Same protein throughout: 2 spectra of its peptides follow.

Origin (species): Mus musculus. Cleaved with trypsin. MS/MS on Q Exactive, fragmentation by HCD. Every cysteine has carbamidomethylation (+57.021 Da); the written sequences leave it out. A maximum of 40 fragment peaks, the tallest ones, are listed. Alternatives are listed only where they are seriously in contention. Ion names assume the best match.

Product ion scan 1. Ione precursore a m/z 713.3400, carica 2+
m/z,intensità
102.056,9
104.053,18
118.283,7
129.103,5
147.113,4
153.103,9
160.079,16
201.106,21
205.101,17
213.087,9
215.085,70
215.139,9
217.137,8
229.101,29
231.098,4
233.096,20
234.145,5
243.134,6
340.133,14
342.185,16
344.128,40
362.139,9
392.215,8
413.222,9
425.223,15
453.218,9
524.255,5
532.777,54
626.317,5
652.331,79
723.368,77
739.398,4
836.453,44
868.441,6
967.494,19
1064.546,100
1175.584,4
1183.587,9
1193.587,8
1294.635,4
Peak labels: 147.113 is y1 +K, 234.145 is y2 +S, 392.215 is y4 +SA, 652.331 is y6 +PY, 723.368 is y7 +A, 836.453 is y8 +I, 967.494 is y9 +M, 1064.546 is y10 +P, 532.777 is y10(2+), 1193.587 is y11 +Q(deam), 1294.635 is y12 +T, 233.096 is b2 +MT, 362.139 is b3 +Q(deam), 129.103 is y1-H2O, 1175.584 is y11-H2O, 215.085 is b2-H2O, 344.128 is b3-H2O, 205.101 is a2, 201.106 is int PM-CO, 213.087 is int TQ(deam)-H2O, 229.101 is int PM, 231.098 is int TQ(deam), 342.185 is int PMI, 413.222 is int PMIA, 104.053 is imm. M
Ranking:
#1 MTQ(deam)PMIAPYSASK	confident, 99%

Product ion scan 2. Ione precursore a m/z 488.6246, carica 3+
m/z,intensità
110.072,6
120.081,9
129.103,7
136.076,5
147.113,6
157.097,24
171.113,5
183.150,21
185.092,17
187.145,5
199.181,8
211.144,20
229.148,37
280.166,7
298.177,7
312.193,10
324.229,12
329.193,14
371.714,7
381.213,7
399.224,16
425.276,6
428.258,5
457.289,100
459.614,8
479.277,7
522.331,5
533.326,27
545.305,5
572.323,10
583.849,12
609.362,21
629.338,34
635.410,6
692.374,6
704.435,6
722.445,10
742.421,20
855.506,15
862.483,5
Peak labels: 147.113 is y1 +K, 457.289 is y4 +PGR, 229.148 is y4(2+), 629.338 is y6 +GN(deam), 742.421 is y7 +L, 371.714 is y7(2+), 855.506 is y8 +L, 428.258 is y8(2+), 533.326 is y10(2+) +PI, 583.849 is y11(2+) +T, 459.614 is y13(3+) +PL, 185.092 is b2 +SP, 298.177 is b3 +L, 399.224 is b4 +T, 609.362 is b6 +PI, 722.445 is b7 +L, 129.103 is y1-H2O, 280.166 is b3-H2O, 381.213 is b4-H2O, 704.435 is b7-H2O, 157.097 is a2, 171.113 is int LG, 183.150 is int PL-CO, 211.144 is int PL, 312.193 is int PLT, 324.229 is int PIL, 425.276 is int LTPI, 522.331 is int PLTPI, 635.410 is int PLTPIL
Ranking:
#1 SPLTPILLGN(deam)PGRK	confident, 98%

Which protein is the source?
11-beta-hydroxysteroid dehydrogenase 1 (Hsd11b1, P50172).

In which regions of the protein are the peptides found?
MTQPMIAPYSASK (175-187), SPLTPILLGNPGRK (261-274).

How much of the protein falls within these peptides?
27 of 292 residues, which is 9%.